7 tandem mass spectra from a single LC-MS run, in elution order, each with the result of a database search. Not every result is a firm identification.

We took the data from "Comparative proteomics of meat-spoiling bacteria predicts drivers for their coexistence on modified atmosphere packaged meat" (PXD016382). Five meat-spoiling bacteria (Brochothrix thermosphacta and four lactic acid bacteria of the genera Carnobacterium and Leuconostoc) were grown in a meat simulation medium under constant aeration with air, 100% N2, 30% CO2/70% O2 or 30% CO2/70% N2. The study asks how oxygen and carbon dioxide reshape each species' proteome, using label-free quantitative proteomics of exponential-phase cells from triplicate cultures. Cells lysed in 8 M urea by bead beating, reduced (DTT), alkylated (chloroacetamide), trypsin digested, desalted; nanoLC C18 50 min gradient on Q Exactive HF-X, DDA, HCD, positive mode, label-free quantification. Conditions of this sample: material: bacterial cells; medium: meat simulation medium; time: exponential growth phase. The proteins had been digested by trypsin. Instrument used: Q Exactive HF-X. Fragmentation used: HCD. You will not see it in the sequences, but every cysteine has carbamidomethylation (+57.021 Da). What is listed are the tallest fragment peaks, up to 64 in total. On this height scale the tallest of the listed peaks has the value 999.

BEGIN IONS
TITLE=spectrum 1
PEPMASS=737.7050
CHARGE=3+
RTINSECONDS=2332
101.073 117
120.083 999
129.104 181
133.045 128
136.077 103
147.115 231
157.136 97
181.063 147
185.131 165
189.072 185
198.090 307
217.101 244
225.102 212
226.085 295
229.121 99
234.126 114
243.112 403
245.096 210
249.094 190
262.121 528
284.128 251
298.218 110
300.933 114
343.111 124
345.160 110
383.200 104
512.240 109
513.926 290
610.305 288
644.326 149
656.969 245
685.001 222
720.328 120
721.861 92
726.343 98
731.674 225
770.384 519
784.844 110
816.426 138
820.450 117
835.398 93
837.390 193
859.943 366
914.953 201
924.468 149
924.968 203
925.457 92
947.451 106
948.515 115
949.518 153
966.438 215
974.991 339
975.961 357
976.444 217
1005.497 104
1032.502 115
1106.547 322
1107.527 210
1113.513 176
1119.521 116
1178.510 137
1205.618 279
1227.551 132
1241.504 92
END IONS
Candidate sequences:
- FNTESAQNIVTEENKGSVDK selected as M+1, probability 90%
Matched intensity: 35%; Cleavages seen: 8 of 19
Identified fragments: {"147.115": "y1", "1005.497": "y9", "1106.547": "y10", "1205.618": "y11", "816.426": "y15^2", "859.943": "y16^2", "924.468": "y17^2", "974.991": "y18^2", "262.121": "b2", "1032.502": "b19^2", "129.104": "y1-H2O", "245.096": "b2-NH3", "345.160": "b3-H2O", "234.126": "a2", "101.073": "Imm-Q", "120.083": "Imm-F", "924.968": "y17^2+i"}

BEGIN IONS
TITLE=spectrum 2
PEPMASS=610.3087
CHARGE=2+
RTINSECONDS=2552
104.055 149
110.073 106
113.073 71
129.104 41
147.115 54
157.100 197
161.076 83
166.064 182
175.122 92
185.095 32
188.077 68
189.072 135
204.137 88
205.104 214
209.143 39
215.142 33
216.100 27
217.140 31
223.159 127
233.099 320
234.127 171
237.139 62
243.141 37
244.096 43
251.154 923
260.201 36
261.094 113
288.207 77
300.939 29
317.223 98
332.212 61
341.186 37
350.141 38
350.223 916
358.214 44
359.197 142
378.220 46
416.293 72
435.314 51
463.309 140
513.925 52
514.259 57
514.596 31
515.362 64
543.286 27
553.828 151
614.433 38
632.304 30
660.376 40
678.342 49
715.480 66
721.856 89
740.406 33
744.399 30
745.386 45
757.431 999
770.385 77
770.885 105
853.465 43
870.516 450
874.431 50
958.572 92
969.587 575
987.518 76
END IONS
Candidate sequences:
- TMIELDGTPN(+0.98)K, probability 70%
Identified fragments: {"147.115": "y1", "359.197": "y3", "632.304": "y6", "745.386": "y7", "874.431": "y8", "987.518": "y9", "233.099": "b2", "129.104": "y1-H2O", "341.186": "y3-H2O", "205.104": "a2", "104.055": "Imm-M"}

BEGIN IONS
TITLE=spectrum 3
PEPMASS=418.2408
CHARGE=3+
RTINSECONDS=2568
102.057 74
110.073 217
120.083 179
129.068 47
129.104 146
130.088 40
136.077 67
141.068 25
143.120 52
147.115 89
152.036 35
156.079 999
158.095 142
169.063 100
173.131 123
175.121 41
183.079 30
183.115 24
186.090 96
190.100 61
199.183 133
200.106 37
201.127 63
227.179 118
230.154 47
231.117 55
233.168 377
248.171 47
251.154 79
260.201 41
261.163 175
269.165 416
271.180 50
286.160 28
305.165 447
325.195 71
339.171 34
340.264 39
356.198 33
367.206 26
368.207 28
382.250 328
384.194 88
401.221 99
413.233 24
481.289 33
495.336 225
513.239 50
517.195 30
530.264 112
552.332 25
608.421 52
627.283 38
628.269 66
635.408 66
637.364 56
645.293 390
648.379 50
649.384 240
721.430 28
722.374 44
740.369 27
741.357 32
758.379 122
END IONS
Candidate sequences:
- KTGNEDLIILH, probability 99%
Matched intensity: 53%; Cleavages seen: 8 of 10
Identified fragments: {"156.079": "y1", "269.165": "y2", "382.250": "y3", "495.336": "y4", "248.171": "y4^2", "608.421": "y5", "230.154": "b2", "401.221": "b4", "530.264": "b5", "645.293": "b6", "758.379": "b7", "251.154": "y2-H2O", "384.194": "b4-NH3", "513.239": "b5-NH3", "627.283": "b6-H2O", "628.269": "b6-NH3", "740.369": "b7-H2O", "741.357": "b7-NH3", "199.183": "LI-CO internal", "227.179": "LI internal", "340.264": "LII internal", "102.057": "Imm-E", "110.073": "Imm-H"}

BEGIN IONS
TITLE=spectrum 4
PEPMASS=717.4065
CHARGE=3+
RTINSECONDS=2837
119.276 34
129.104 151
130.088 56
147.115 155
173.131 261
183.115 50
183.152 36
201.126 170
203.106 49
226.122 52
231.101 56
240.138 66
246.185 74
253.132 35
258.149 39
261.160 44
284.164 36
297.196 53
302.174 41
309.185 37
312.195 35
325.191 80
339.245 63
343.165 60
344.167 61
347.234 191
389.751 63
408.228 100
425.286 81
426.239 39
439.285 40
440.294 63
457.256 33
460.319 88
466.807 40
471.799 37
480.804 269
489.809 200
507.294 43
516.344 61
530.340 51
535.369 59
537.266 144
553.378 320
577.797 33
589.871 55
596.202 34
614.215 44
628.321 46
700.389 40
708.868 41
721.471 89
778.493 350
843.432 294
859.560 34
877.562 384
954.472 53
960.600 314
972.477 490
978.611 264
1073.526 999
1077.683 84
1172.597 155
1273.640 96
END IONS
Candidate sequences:
- KPITIPAGVTVTENGN(-17.03)DITVK, probability 35%
- KPITIPAGVTVTEN(-17.03)GNDITVK, probability 35%
Identified fragments for the first candidate: {"147.115": "y1", "246.185": "y2", "347.234": "y3", "460.319": "y4", "843.432": "y8", "972.477": "y9", "1073.526": "y10", "537.266": "y10^2", "1172.597": "y11", "1273.640": "y12", "339.245": "b3", "440.294": "b4", "553.378": "b5", "721.471": "b7", "778.493": "b8", "389.751": "b8^2", "877.562": "b9", "439.285": "b9^2", "978.611": "b10", "489.809": "b10^2", "1077.683": "b11", "589.871": "b12^2", "129.104": "y1-H2O", "130.088": "y1-NH3", "954.472": "y9-H2O", "577.797": "y11-H2O^2", "628.321": "y12-H2O^2", "535.369": "b5-H2O", "960.600": "b10-H2O", "480.804": "b10-H2O^2", "530.340": "b11-H2O^2", "173.131": "VT-CO internal", "183.115": "VT-H2O internal", "201.126": "VT internal", "203.106": "TE-CO internal", "226.122": "PAG internal", "231.101": "TE internal", "240.138": "GVT-H2O internal", "258.149": "GVT internal", "284.164": "TVT-H2O internal", "302.174": "TVT internal", "312.195": "PIT internal", "325.191": "PAGV internal", "426.239": "PAGVT internal"}

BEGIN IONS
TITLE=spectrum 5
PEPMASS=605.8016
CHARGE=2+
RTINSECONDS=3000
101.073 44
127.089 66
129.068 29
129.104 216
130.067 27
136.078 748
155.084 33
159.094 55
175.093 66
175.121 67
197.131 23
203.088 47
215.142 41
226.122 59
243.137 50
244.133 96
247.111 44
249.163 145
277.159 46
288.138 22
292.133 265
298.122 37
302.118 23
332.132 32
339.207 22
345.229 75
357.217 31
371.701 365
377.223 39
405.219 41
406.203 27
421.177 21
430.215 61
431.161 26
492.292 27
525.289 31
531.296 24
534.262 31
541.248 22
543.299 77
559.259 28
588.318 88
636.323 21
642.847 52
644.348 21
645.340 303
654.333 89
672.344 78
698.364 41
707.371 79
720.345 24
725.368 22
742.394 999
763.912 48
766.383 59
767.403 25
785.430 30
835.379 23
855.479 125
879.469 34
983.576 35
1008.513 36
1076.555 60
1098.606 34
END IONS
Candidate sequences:
- AMEITDEVFR, probability 40%
Identified fragments: {"175.121": "y1", "766.383": "y6", "879.469": "y7", "1008.513": "y8", "203.088": "b2", "332.132": "b3", "175.093": "a2"}

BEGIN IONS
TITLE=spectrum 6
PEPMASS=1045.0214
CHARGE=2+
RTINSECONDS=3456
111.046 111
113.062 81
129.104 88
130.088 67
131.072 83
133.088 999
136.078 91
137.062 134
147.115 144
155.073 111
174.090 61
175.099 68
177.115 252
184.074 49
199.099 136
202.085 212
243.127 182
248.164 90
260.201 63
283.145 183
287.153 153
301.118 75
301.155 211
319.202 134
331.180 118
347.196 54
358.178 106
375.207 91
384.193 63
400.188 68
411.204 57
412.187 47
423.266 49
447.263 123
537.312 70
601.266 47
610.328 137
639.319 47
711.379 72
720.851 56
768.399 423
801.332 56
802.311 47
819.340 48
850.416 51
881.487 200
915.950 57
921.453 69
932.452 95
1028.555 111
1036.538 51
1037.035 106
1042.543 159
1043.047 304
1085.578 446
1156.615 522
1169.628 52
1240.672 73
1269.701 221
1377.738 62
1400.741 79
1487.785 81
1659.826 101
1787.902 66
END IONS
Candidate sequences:
- NSVGAGDSMIAGFIGTYQATK selected as M+1, probability 99%
Matched intensity: 53%; Cleavages seen: 18 of 20
Identified fragments: {"147.115": "y1", "248.164": "y2", "319.202": "y3", "447.263": "y4", "610.328": "y5", "711.379": "y6", "768.399": "y7", "881.487": "y8", "1028.555": "y9", "1085.578": "y10", "1156.615": "y11", "1269.701": "y12", "1400.741": "y13", "1487.785": "y14", "1659.826": "y16", "1787.902": "y18", "202.085": "b2", "301.155": "b3", "358.178": "b4", "601.266": "b7", "819.340": "b9", "129.104": "y1-H2O", "130.088": "y1-NH3", "184.074": "b2-H2O", "283.145": "b3-H2O", "411.204": "b5-H2O", "412.187": "b5-NH3", "801.332": "b9-H2O", "802.311": "b9-NH3", "174.090": "a2", "301.118": "GAGD internal", "375.207": "GFIG internal", "136.078": "Imm-Y"}

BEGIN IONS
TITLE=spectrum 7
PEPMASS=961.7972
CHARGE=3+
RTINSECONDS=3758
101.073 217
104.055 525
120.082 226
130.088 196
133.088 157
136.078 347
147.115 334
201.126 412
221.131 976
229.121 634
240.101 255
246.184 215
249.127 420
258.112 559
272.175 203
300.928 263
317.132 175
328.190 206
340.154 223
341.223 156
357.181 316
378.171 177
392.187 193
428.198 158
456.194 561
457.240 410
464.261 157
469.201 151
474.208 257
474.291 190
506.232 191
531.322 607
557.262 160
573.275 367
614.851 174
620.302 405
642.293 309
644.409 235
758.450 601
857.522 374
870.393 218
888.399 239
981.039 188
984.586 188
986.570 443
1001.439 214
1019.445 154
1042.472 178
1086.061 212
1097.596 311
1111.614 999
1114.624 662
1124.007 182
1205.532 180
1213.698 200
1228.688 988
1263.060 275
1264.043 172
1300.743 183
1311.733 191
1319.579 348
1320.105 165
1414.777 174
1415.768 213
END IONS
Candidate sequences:
- QEVEATETMMDAMNSVQEVNIGDIVK selected as M+2, probability 98%
Matched intensity: 48%; Cleavages seen: 17 of 25
Identified fragments: {"147.115": "y1", "246.184": "y2", "474.291": "y4", "531.322": "y5", "644.409": "y6", "758.450": "y7", "857.522": "y8", "986.570": "y9", "1114.624": "y10", "1213.698": "y11", "1300.743": "y12", "1414.777": "y13", "258.112": "b2", "357.181": "b3", "557.262": "b5", "888.399": "b8", "1019.445": "b9", "130.088": "y1-NH3", "1097.596": "y10-NH3", "240.101": "b2-H2O", "340.154": "b3-NH3", "469.201": "b4-NH3", "870.393": "b8-H2O", "1001.439": "b9-H2O", "101.073": "a1", "201.126": "EV-CO internal", "229.121": "EV internal", "317.132": "AMN internal", "328.190": "DIV internal", "104.055": "Imm-M", "1415.768": "y13+i"}